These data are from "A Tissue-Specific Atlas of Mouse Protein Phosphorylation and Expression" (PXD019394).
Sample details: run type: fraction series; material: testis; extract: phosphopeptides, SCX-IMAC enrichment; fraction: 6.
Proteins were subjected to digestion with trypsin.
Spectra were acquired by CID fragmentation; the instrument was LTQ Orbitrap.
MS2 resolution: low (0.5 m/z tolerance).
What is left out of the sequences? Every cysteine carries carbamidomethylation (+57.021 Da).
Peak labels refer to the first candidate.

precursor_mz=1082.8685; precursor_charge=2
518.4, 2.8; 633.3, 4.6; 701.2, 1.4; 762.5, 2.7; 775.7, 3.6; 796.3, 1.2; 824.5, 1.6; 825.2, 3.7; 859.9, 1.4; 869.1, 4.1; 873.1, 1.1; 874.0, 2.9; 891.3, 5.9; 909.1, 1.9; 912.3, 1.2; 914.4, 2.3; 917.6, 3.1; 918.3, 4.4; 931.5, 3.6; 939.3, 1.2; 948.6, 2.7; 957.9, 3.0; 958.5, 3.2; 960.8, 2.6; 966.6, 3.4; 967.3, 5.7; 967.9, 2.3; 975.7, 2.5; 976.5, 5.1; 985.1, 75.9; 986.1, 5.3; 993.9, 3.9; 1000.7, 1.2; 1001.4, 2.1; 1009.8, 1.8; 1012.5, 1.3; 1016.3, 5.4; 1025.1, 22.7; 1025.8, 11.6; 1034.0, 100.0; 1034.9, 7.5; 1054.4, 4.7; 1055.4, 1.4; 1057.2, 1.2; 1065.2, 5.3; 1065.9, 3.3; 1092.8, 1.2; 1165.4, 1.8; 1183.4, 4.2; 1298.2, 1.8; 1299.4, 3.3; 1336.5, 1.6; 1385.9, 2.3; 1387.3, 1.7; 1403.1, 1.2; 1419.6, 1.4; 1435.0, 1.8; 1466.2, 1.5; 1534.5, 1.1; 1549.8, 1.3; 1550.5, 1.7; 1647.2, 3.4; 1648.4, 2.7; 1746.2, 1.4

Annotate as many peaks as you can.
y5 (633.3), y7 (891.3), y8 (1054.4), y9 (1183.4), y14++ (931.5), y12-H3PO4 (1534.5), b16-H3PO4++ (960.8), p-H3PO4++ (1034.0), y8 isotope (1055.4)

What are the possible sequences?
TMADNS[+79.9663]S[+79.9663]DEYEEDNKEK
Match probability: 0.95

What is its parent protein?
Intraflagellar transport protein 46 homolog (Ift46, A0A5F8MPR6), residues 51 to 67.

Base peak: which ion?
m/z 1034.0 is assigned as p-H3PO4++, that is, the whole peptide after loss of phosphoric acid.